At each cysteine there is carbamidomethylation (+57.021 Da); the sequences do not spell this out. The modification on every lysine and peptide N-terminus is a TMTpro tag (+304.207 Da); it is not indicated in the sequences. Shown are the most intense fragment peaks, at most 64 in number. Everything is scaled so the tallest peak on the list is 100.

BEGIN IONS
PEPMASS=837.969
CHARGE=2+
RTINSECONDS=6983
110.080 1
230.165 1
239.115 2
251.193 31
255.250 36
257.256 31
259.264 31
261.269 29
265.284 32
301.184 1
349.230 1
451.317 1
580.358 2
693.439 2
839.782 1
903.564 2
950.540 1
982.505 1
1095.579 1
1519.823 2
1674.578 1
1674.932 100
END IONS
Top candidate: FCIQEIEK, 0.90
Theoretical neutral mass: 1673.9308 Da
Bond coverage: 4 of 7
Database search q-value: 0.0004
Peak annotations:
  451.317 y1
  580.358 y2
  693.439 y3
  950.540 y5
  982.505 b5
  1095.579 b6
  1674.932 precursor

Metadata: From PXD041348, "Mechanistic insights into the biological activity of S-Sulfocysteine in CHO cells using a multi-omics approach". Origin (species): Cricetulus griseus. Experimental condition: run type: fraction series; strain: CHO-K1 GS; material: cells; extract: tryptic peptides, high pH reversed-phase fraction; fraction: fraction 3. The protein sample was treated with trypsin for digestion. The experiment used timsTOF Pro as its mass spectrometer.